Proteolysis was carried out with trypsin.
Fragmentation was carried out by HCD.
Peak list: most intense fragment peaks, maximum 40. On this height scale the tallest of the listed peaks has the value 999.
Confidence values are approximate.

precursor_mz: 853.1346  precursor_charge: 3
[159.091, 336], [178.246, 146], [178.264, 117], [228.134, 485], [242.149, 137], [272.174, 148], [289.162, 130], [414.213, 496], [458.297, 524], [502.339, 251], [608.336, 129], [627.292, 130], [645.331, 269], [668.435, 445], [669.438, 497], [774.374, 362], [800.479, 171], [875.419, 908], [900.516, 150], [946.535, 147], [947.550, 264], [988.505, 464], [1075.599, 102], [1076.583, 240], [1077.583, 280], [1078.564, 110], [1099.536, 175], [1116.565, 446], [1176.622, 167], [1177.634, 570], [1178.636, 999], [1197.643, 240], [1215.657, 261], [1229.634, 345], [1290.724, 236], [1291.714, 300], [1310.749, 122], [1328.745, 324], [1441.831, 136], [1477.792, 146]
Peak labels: internal LN = 228.134; internal LQ = 242.149; y2+ = 289.162; b4+ = 502.339; b11++ = 608.336; y5+ = 645.331; y6+ = 774.374; y7+ = 875.419; b8+ = 900.516; y8+ = 988.505; y9-NH3+ = 1099.536; y9+ = 1116.565; b11-H2O+ = 1197.643; b11+ = 1215.657; b12+ = 1328.745; b13+ = 1441.831
Top candidate: KLFLPSVDLDSILQLTENELNR
Estimated confidence: very strong, 99%
Formula: C114H189N29O37
Calculated mass: 2556.3799 Da
Share of listed intensity explained: 41%
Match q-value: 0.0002